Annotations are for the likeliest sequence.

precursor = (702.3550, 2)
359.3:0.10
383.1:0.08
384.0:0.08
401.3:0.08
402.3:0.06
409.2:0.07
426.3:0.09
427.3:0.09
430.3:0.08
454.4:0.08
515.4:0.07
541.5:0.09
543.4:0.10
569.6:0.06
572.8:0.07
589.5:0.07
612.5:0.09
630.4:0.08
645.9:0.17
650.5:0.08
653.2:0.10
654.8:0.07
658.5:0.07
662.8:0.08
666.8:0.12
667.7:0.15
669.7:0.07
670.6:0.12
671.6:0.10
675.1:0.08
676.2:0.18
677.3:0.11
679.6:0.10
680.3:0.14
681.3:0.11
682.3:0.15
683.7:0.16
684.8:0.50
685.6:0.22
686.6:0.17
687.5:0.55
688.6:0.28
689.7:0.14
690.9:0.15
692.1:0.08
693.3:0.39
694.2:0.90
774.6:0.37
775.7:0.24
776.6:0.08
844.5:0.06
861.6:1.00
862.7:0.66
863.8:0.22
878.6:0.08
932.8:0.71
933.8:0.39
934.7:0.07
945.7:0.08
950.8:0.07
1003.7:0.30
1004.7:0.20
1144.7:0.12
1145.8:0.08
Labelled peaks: y7 687.5, y8 774.6, y9 861.6, y10 932.8, y11 1003.7, b4 401.3, b6 543.4, b7 630.4, b13 1144.7, y9-NH3 844.5, b5-H2O 454.4, b7-H2O 612.5, a6 515.4, precursor-H2O++ 693.3, y7 iso1 688.6, y8 iso1 775.7, y9 iso1 862.7, y10 iso1 933.8, y11 iso1 1004.7, b13 iso1 1145.8
Shortlist:
#1 LN(+0.98)GDAASSPSTAAIK (probable, 95%)
Modifications: deamidation on N2
Elemental formula: C58H98N16O24
Bond coverage: 6 of 14
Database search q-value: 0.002
Neutral mass: 1402.695 Da
Order not fixed by the main ion series: L1-D4, P9-A13, I14-K15

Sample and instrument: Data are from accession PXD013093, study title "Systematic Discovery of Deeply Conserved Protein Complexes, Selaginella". In terms of species, the sample is from Selaginella moellendorffii. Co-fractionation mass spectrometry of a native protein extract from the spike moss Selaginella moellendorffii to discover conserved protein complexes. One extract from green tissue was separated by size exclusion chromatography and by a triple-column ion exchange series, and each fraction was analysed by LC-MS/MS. Sample details: run type: fraction series; material: green tissue; extract: native protein extract, size exclusion chromatography; fraction: SEC fraction 06. Digestion of the proteins employed trypsin. Spectra were acquired on Orbitrap Fusion Lumos. MS2 resolution: low (0.5 m/z tolerance).